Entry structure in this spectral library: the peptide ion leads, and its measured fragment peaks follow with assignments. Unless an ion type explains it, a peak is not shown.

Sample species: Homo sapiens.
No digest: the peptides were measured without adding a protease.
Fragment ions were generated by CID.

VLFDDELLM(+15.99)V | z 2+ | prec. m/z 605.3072
201.123	2	y2-CH4SO
261.125	2	int(LM(+15.99))
265.121	52	y2
360.228	2	b3
378.205	24	y3
475.255	2	b4
491.289	22	y4
573.306	7	parent-CH4SO 2+
590.281	6	b5
620.331	9	y5
719.324	21	b6
832.407	36	b7
850.384	3	y7
927.480	8	b8-H2O
945.491	100	b8
979.448	3	y8-H2O
997.456	8	y8
1092.528	76	b9
Assignment confidence: 0.99

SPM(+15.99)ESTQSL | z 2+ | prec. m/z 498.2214
219.134	62	y2
397.174	23	b4-CH4SO
431.212	9	y4-NH3
448.240	79	y4
461.169	9	b4
535.271	10	y5
548.202	90	b5
649.252	12	b6
759.297	33	b7-H2O
777.308	100	b7
846.331	13	b8-H2O
864.341	61	b8
Assignment confidence: 0.99

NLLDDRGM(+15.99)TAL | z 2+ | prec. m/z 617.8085
200.139	20	a2
228.134	10	b2
341.219	22	b3
456.246	8	b4
504.246	15	y9 2+
507.738	6	b9-H2O 2+
508.239	9	y5
543.256	100	b10-H2O 2+
552.261	88	b10 2+
727.376	9	b6
779.372	8	y7
876.386	16	y8-H2O
894.398	61	y8
931.432	29	b8
989.471	16	y9-H2O
1007.485	66	y9
1032.474	30	b9
Assignment confidence: 0.99

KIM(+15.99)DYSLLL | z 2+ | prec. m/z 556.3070
245.185	12	y2
389.221	4	b3
445.301	5	y4
481.752	3	b8-H2O 2+
490.759	100	b8 2+
504.251	1	b4
667.313	9	b5
723.395	3	y6
754.346	1	b6
852.414	8	y7-H2O
867.427	46	b7
965.496	1	y8-H2O
980.512	34	b8
Assignment confidence: 0.99

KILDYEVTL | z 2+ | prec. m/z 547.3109
201.123	3	int(VT)
215.139	3	y2-H2O
233.149	37	y2
332.218	6	y3
338.242	1	b3-NH3
355.270	9	b3
443.249	5	y4-H2O
461.260	19	y4
470.296	9	b4
472.756	7	b8-H2O 2+
481.763	36	b8 2+
507.209	2	int(DYEV)
624.324	7	y5
633.360	28	b5
721.342	2	y6-H2O
739.351	9	y6
762.402	16	b6
834.424	5	y7-H2O
852.427	4	y7
861.471	100	b7
944.510	6	b8-H2O
947.504	3	y8-H2O
962.518	64	b8
Assignment confidence: 0.99

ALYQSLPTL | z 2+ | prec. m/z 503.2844
312.191	4	y3-H2O
330.202	89	y3
443.286	11	y4
476.250	13	b4
530.319	4	y5
563.285	4	b5
658.359	4	b6-H2O
676.366	100	b6
803.429	10	y7-H2O
874.462	3	b8
Assignment confidence: 0.99